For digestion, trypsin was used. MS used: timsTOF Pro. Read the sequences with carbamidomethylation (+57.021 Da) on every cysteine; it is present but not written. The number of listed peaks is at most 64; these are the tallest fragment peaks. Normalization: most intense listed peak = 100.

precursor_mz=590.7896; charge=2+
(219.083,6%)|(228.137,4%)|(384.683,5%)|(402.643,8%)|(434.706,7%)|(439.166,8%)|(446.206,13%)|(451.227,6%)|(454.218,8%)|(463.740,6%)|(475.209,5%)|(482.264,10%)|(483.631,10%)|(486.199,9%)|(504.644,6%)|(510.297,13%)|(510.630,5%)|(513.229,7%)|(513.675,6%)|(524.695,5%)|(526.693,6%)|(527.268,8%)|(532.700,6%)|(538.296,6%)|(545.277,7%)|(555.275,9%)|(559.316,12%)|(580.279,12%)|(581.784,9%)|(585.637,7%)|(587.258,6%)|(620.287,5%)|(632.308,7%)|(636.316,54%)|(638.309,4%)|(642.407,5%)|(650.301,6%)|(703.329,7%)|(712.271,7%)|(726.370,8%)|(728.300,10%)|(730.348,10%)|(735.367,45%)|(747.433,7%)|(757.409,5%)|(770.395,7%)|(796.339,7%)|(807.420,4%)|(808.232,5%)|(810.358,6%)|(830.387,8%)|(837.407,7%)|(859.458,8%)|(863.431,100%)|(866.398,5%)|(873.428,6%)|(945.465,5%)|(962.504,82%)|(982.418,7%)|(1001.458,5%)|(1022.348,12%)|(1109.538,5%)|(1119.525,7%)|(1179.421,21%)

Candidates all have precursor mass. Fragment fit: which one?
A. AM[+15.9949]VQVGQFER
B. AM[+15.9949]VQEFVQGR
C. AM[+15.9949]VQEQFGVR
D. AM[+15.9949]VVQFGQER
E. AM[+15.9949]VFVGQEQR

Which one? A, AM[+15.9949]VQVGQFER. b and y ions matched in the spectrum: 11 for A, 7 for B, 7 for C, 7 for D and 5 for E.

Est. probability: 0.99
What each peak is: y7 = 863.431; y8 = 962.504; y5 = 636.316; y6 = 735.367; b4 = 446.206; b7 = 730.348; precursor-H2O^2 = 581.784; y9^2 = 555.275; b5-H2O = 527.268; b5 = 545.277; y3 = 451.227; b6-CH4SO = 538.296; b2 = 219.083; y8-NH3 = 945.465; y9 = 1109.538